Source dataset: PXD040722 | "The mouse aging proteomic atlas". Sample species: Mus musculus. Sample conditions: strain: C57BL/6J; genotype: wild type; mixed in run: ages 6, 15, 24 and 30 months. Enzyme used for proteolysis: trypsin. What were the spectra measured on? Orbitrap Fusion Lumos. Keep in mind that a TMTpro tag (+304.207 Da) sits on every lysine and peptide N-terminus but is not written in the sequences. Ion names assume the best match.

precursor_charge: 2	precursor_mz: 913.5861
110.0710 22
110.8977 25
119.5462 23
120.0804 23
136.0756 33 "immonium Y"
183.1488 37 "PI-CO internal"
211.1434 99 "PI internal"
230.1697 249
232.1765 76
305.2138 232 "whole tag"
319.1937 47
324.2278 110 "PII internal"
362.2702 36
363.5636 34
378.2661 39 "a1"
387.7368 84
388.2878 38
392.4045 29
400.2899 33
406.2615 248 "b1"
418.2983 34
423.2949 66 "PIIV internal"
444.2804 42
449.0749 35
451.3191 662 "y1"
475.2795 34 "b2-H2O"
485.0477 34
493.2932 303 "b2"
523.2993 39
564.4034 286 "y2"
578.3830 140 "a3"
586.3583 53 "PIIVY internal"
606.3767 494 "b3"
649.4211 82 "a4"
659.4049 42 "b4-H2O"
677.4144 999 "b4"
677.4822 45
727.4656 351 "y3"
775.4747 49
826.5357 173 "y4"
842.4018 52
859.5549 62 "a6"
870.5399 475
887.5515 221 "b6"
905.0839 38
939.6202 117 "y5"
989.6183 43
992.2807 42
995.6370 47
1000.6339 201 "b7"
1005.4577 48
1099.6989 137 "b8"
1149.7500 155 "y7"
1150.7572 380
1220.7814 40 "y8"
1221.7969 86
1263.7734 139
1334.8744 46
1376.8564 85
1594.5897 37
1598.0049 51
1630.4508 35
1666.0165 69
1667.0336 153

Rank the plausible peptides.
TSLAPIIVYIK, firm

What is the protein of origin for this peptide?
Voltage-dependent L-type calcium channel subunit beta-1 (Cacnb1, Q8R3Z5), residues 335 to 345.

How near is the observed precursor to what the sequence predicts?
The theoretical m/z is 913.5860, which gives an error of +0.1 ppm.